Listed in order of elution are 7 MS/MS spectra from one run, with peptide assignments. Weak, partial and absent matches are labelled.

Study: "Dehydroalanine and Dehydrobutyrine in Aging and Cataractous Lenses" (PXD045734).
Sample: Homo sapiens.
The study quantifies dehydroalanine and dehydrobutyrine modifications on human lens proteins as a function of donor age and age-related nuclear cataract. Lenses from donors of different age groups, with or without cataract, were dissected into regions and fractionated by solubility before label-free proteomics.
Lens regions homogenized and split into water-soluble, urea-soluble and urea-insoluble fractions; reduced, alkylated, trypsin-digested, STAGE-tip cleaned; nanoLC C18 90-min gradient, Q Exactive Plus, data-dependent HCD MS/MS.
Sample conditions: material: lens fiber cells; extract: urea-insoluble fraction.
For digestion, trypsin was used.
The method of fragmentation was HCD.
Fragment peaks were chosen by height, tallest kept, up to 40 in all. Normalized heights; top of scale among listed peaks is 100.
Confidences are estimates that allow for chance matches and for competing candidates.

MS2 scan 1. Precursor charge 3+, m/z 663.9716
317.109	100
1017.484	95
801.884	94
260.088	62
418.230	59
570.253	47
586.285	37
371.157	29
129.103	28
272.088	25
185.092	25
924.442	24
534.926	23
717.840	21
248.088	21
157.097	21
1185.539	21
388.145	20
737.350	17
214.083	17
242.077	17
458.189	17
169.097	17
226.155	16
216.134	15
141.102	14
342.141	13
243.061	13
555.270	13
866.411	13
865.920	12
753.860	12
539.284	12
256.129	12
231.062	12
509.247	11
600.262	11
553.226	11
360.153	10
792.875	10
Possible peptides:
  (cam)-SDGAPASDSKPGSSEAAPSSK (35%)
Measured neutral mass: 1988.893 Da
Ion assignments:
317.109	100 [b_3]
1017.484	95 [y_11]
801.884	94 [y_17 2+]
260.088	62 [b_2]
418.230	59 [y_4]
570.253	47 [?]
586.285	37 [int PASDSK]
371.157	29 [int PASD]
129.103	28 [y_1-H2O]
272.088	25 [?]
185.092	25 [int PS]
924.442	24 [?]
534.926	23 [?]
717.840	21 [y_15 2+]
248.088	21 [?]
157.097	21 [int PS-CO]
1185.539	21 [?]
388.145	20 [b_4]
737.350	17 [?]
214.083	17 [?]
242.077	17 [b_2-H2O]
458.189	17 [int PASDS]
169.097	17 [int AP]
226.155	16 [int KP]
216.134	15 [y_2-H2O]
141.102	14 [int AP-CO]
342.141	13 [?]
243.061	13 [?]
555.270	13 [?]
866.411	13 [?]
865.920	12 [y_19 2+]
753.860	12 [?]
539.284	12 [?]
256.129	12 [int PAS]
231.062	12 [?]
509.247	11 [y_11 2+]
600.262	11 [?]
553.226	11 [?]
360.153	10 [a_4]
792.875	10 [y_17-H2O 2+]

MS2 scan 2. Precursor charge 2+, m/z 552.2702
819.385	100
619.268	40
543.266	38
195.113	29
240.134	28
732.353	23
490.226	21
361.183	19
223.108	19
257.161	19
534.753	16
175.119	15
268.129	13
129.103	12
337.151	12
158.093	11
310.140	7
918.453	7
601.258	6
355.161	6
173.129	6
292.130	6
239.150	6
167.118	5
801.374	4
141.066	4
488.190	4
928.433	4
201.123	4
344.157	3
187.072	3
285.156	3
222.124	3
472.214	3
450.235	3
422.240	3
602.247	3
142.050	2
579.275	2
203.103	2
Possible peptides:
  (cam)-QVSIEEGER (85%)
Measured neutral mass: 1102.526 Da
Ion assignments:
819.385	100 [y_7]
619.268	40 [y_5]
543.266	38 [precursor-H2O 2+]
195.113	29 [?]
240.134	28 [?]
732.353	23 [y_6]
490.226	21 [y_4]
361.183	19 [y_3]
223.108	19 [?]
257.161	19 [a_2]
534.753	16 [?]
175.119	15 [y_1]
268.129	13 [b_2-NH3]
129.103	12 [?]
337.151	12 [?]
158.093	11 [a_1]
310.140	7 [y_5 2+]
918.453	7 [y_8]
601.258	6 [y_5-H2O]
355.161	6 [b_3-NH3]
173.129	6 [int SI-CO]
292.130	6 [?]
239.150	6 [?]
167.118	5 [?]
801.374	4 [y_7-H2O]
141.066	4 [?]
488.190	4 [?]
928.433	4 [?]
201.123	4 [int SI]
344.157	3 [y_3-NH3]
187.072	3 [int EG]
285.156	3 [b_2]
222.124	3 [?]
472.214	3 [y_4-H2O]
450.235	3 [?]
422.240	3 [?]
602.247	3 [y_5-NH3]
142.050	2 [?]
579.275	2 [?]
203.103	2 [?]

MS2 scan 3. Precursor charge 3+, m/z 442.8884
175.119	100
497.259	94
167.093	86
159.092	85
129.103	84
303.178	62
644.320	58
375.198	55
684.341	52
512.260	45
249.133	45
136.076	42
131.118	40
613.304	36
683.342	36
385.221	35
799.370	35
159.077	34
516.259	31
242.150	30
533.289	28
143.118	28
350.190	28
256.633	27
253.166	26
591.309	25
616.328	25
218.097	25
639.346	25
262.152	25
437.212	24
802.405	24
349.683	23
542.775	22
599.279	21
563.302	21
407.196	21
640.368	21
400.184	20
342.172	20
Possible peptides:
  IRDMQWH(cam)QR (90%)
Protein's organism: Homo sapiens | Measured neutral mass: 1325.643 Da
Ion assignments:
175.119	100 [y_1]
497.259	94 [y_3]
167.093	86 [?]
159.092	85 [Imm-W]
129.103	84 [?]
303.178	62 [y_2]
644.320	58 [b_5]
375.198	55 [?]
684.341	52 [?]
512.260	45 [?]
249.133	45 [y_3 2+]
136.076	42 [?]
131.118	40 [?]
613.304	36 [?]
683.342	36 [y_4]
385.221	35 [b_3]
799.370	35 [?]
159.077	34 [?]
516.259	31 [b_4]
242.150	30 [?]
533.289	28 [?]
143.118	28 [?]
350.190	28 [?]
256.633	27 [?]
253.166	26 [b_2-NH3]
591.309	25 [?]
616.328	25 [a_5]
218.097	25 [?]
639.346	25 [?]
262.152	25 [?]
437.212	24 [precursor-NH3 3+]
802.405	24 [?]
349.683	23 [?]
542.775	22 [?]
599.279	21 [?]
563.302	21 [?]
407.196	21 [?]
640.368	21 [?]
400.184	20 [?]
342.172	20 [y_4 2+]

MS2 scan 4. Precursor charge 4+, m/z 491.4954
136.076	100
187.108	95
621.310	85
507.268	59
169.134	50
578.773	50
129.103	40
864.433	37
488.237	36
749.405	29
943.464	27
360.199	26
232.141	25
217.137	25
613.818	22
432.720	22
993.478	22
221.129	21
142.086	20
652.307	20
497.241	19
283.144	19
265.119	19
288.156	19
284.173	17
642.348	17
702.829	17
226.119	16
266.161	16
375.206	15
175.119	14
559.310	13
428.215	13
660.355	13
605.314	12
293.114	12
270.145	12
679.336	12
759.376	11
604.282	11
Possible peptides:
  TGTK(cm)ITFYEDKNFQGR (70%)
Measured neutral mass: 1961.952 Da
Ion assignments:
136.076	100 [Imm-Y]
187.108	95 [?]
621.310	85 [y_5]
507.268	59 [y_4]
169.134	50 [?]
578.773	50 [y_9 2+]
129.103	40 [?]
864.433	37 [y_7]
488.237	36 [y_8-H2O 2+]
749.405	29 [y_6]
943.464	27 [?]
360.199	26 [y_3]
232.141	25 [y_2]
217.137	25 [?]
613.818	22 [?]
432.720	22 [y_7 2+]
993.478	22 [y_8]
221.129	21 [?]
142.086	20 [?]
652.307	20 [y_10 2+]
497.241	19 [y_8 2+]
283.144	19 [?]
265.119	19 [int YE-CO]
288.156	19 [int TK(cm)]
284.173	17 [?]
642.348	17 [b_6-H2O]
702.829	17 [y_11 2+]
226.119	16 [?]
266.161	16 [?]
375.206	15 [y_6 2+]
175.119	14 [y_1]
559.310	13 [b_5]
428.215	13 [b_4-H2O]
660.355	13 [b_6]
605.314	12 [?]
293.114	12 [int YE]
270.145	12 [int TK(cm)-H2O]
679.336	12 [?]
759.376	11 [y_12 2+]
604.282	11 [y_5-NH3]

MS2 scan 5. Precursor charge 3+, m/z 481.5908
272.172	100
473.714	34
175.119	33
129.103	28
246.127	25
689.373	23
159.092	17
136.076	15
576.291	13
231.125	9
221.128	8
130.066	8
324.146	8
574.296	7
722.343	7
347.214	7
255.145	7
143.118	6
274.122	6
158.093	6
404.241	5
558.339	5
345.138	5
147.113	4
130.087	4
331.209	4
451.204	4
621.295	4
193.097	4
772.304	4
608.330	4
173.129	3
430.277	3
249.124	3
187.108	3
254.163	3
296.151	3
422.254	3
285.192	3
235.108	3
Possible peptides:
  (cam)-VKHWITFSDPR (50%)
  VKH(cam)WITFSDPR (10%)
  VK(cam)HWITFSDPR (10%)
Localization is not certain.
Measured neutral mass: 1441.751 Da
Ion assignments for the leading candidate:
272.172	100 [y_2]
473.714	34 [?]
175.119	33 [y_1]
129.103	28 [a_1]
246.127	25 [?]
689.373	23 [?]
159.092	17 [Imm-W]
136.076	15 [?]
576.291	13 [?]
231.125	9 [?]
221.128	8 [int TF-CO]
130.066	8 [?]
324.146	8 [int HW]
574.296	7 [?]
722.343	7 [y_6]
347.214	7 [?]
255.145	7 [y_2-NH3]
143.118	6 [?]
274.122	6 [?]
158.093	6 [y_1-NH3]
404.241	5 [b_3-H2O]
558.339	5 [?]
345.138	5 [?]
147.113	4 [?]
130.087	4 [?]
331.209	4 [?]
451.204	4 [?]
621.295	4 [y_5]
193.097	4 [?]
772.304	4 [?]
608.330	4 [b_4]
173.129	3 [?]
430.277	3 [?]
249.124	3 [int TF]
187.108	3 [?]
254.163	3 [y_2-H2O]
296.151	3 [b_4-NH3 2+]
422.254	3 [b_3]
285.192	3 [b_2]
235.108	3 [int FS]

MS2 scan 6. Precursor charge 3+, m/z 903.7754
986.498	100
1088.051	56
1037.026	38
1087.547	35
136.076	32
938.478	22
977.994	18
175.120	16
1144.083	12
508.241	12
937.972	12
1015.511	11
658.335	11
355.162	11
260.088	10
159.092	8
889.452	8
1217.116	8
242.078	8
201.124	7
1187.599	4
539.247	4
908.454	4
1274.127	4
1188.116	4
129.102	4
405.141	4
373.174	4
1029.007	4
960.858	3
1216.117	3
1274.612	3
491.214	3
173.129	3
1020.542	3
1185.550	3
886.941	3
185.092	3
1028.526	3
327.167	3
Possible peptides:
  YN(deam)GSLTTPPC(cam)YQSVLWTVFYRR (90%)
Protein's organism: Homo sapiens | Measured neutral mass: 2708.304 Da
Ion assignments:
986.498	100 [y_15 2+]
1088.051	56 [y_17 2+ iso1]
1037.026	38 [y_16 2+]
1087.547	35 [y_17 2+]
136.076	32 [Imm-Y]
938.478	22 [y_14 2+ iso1]
977.994	18 [y_15-NH3 2+]
175.120	16 [y_1]
1144.083	12 [y_18 2+]
508.241	12 [?]
937.972	12 [y_14 2+]
1015.511	11 [?]
658.335	11 [?]
355.162	11 [?]
260.088	10 [int N(deam)GS]
159.092	8 [Imm-W]
889.452	8 [y_13 2+]
1217.116	8 [?]
242.078	8 [int N(deam)GS-H2O]
201.124	7 [int SL]
1187.599	4 [y_19 2+]
539.247	4 [?]
908.454	4 [?]
1274.127	4 [?]
1188.116	4 [?]
129.102	4 [?]
405.141	4 [b_4-H2O]
373.174	4 [int N(deam)GSL]
1029.007	4 [?]
960.858	3 [?]
1216.117	3 [y_20 2+]
1274.612	3 [?]
491.214	3 [?]
173.129	3 [int SL-CO]
1020.542	3 [?]
1185.550	3 [?]
886.941	3 [?]
185.092	3 [?]
1028.526	3 [y_16-NH3 2+]
327.167	3 [?]

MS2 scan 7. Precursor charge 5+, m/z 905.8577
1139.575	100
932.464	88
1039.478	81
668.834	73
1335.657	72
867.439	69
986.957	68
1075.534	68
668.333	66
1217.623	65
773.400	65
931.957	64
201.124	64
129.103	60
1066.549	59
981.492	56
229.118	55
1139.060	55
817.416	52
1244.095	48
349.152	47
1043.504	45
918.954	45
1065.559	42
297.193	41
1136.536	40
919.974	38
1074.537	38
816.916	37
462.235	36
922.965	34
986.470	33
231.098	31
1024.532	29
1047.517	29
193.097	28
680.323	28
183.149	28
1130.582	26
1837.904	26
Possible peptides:
  GYQLLEEEKIVSHYFPLTEVGMVETSPLPAKPFN(deam)QFEEK (85%)
Protein's organism: Homo sapiens | Measured neutral mass: 4524.252 Da
Ion assignments:
1139.575	100 [?]
932.464	88 [y_16 2+ iso1]
1039.478	81 [y_8]
668.834	73 [y_11 2+ iso1]
1335.657	72 [y_11]
867.439	69 [y_15 2+]
986.957	68 [?]
1075.534	68 [y_19 2+]
668.333	66 [y_11 2+]
1217.623	65 [?]
773.400	65 [y_13 2+]
931.957	64 [y_16 2+]
201.124	64 [int EV-CO]
129.103	60 [y_1-H2O]
1066.549	59 [?]
981.492	56 [y_17 2+]
229.118	55 [int EV]
1139.060	55 [b_19 2+]
817.416	52 [y_14 2+ iso1]
1244.095	48 [?]
349.152	47 [b_3]
1043.504	45 [?]
918.954	45 [b_15 2+]
1065.559	42 [b_18-H2O 2+]
297.193	41 [int PAK]
1136.536	40 [?]
919.974	38 [?]
1074.537	38 [b_18 2+]
816.916	37 [y_14 2+]
462.235	36 [b_4]
922.965	34 [y_16-H2O 2+]
986.470	33 [?]
231.098	31 [int TE]
1024.532	29 [?]
1047.517	29 [?]
193.097	28 [a_2]
680.323	28 [y_5]
183.149	28 [?]
1130.582	26 [b_19-NH3 2+]
1837.904	26 [y_32-H2O 2+]